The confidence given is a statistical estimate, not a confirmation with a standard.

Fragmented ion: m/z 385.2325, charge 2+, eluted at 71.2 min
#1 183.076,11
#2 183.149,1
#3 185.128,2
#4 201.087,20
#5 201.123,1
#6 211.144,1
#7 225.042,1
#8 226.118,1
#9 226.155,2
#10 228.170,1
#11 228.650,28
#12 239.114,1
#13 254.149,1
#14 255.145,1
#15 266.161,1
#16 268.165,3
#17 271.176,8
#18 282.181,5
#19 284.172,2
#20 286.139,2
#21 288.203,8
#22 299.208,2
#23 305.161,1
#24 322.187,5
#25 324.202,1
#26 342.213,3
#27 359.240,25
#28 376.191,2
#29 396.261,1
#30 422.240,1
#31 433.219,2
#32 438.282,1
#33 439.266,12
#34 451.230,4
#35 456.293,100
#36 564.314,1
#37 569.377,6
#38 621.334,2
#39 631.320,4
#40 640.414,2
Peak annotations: 288.203 [y2]; 359.240 [y3]; 456.293 [y4]; 228.650 [y4++]; 569.377 [y5]; 640.414 [y6]; 201.087 [b2]; 271.176 [y2-NH3]; 342.213 [y3-NH3]; 438.282 [y4-H2O]; 439.266 [y4-NH3]; 183.076 [b2-H2O]; 183.149 [IP-CO internal]; 185.128 [AI internal]; 211.144 [IP internal]; 282.181 [AIP internal]
Peptide call: EAIPAIR
Confidence: 0.99
Precursor mass error: +1.4 ppm
Bond coverage: 5 of 6
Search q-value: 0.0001
Protein match: L,D-TPase catalytic domain-containing protein (CT1862, Q8KBC7)
Organism: Chlorobaculum tepidum

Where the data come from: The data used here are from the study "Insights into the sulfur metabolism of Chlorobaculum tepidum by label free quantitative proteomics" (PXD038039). organism=Chlorobaculum tepidum TLS. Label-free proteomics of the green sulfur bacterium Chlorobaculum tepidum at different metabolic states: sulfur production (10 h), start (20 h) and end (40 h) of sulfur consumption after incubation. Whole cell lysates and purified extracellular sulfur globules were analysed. The sample: material: whole cell lysate; time: 40 hours post incubation. Enzymatic digestion was performed using trypsin. The method of fragmentation was HCD.